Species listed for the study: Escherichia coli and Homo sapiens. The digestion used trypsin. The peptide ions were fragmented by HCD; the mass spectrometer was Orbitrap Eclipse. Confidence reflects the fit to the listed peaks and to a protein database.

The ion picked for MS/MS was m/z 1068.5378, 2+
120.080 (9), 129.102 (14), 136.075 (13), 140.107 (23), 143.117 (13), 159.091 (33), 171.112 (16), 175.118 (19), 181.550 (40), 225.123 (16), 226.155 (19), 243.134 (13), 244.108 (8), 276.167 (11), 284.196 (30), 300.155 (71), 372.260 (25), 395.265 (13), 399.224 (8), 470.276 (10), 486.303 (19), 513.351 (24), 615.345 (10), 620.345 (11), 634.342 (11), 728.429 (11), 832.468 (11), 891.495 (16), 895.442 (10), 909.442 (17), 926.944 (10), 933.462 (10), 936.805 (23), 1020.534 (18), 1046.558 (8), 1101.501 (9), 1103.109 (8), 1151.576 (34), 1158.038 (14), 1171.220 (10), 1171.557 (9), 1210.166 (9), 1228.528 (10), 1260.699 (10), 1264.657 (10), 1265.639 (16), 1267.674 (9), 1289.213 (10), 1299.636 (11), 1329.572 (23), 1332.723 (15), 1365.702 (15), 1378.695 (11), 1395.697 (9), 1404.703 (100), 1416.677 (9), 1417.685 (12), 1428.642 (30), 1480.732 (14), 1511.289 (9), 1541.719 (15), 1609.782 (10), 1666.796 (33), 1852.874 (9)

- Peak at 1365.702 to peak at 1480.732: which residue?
  The gap equals 115.030 and corresponds to aspartate (D), which has a residue mass of 115.027.

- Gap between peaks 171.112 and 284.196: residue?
  Subtraction gives 113.084, which matches the residue mass of leucine or isoleucine (L/I) (113.084).

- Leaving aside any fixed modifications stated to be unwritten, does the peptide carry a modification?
  No, none.

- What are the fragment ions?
  y3 372.260, y4 486.303, y5 615.345, y6 728.429, y7 891.495, y8 1020.534, y9 1151.576, y10 1264.657, y11 1365.702, y12 1480.732, y13 1609.782, y14 1666.796, y15 1852.874, y15^2 926.944, b2 171.112, b3 284.196, b4 470.276, y1-18 129.102, a2 143.117, Imm-Y 136.075, Imm-W 159.091

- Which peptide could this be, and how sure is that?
  GIIWGEDTLMEYLENPKK
Probability: 99%
Other possibilities: none

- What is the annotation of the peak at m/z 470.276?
  Identity of m/z 470.276: b4 - the first 4 residues (GIIW), charge 1+.